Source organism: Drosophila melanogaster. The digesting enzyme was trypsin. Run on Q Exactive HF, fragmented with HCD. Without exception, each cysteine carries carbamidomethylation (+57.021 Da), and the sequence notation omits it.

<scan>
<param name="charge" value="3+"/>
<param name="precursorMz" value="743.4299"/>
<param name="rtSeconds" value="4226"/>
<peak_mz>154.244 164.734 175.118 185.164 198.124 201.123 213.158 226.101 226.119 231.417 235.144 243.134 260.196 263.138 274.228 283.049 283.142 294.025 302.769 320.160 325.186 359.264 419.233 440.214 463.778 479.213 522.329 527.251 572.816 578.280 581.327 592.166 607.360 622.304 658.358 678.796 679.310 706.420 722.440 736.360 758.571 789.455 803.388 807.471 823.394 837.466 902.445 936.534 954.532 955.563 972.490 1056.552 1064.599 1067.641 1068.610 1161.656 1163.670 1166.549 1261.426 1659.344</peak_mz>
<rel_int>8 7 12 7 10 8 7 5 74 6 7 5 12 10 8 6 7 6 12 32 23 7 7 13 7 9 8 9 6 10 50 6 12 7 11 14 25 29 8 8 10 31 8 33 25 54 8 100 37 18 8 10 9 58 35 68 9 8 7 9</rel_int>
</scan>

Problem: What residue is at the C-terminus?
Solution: Lysine, symbol K.

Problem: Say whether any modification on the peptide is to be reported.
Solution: None to report.

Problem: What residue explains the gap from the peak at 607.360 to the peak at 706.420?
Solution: They sit 99.060 apart, and that matches valine (V) (residue mass 99.068).

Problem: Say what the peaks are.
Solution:
185.16 → a2+
198.12 → int. PQ-CO
201.12 → int. VT
213.16 → b2+
226.12 → int. PQ
235.14 → int. YV-CO
260.20 → y2+
263.14 → int. YV
325.19 → int. PQV
359.26 → y3+
419.23 → y7++
440.21 → int. PQVD
479.21 → int. DSIY
522.33 → y4+
572.82 → y10-NH3++
581.33 → y10++
607.36 → b6+
706.42 → b7+
722.44 → y6+
789.46 → b8-H2O+
807.47 → b8+
837.47 → y7+
936.53 → y8+
954.53 → b9+
1064.60 → y9+
1067.64 → b10+
1161.66 → y10+

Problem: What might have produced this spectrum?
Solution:
* VLVTHGVTFLPQVDSIYVIK, 99%

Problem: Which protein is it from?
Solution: ABC-type glutathione-S-conjugate transporter (MRP, Q7KTC0), residues 826 to 845.

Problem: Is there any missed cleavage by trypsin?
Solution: It has none.

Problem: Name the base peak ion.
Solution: The peak at m/z 936.534 is assigned to y8+, which represents the last 8 residues (VDSIYVIK), charge 1+.

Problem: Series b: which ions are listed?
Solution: b2, b6, b7, b8, b9 and b10.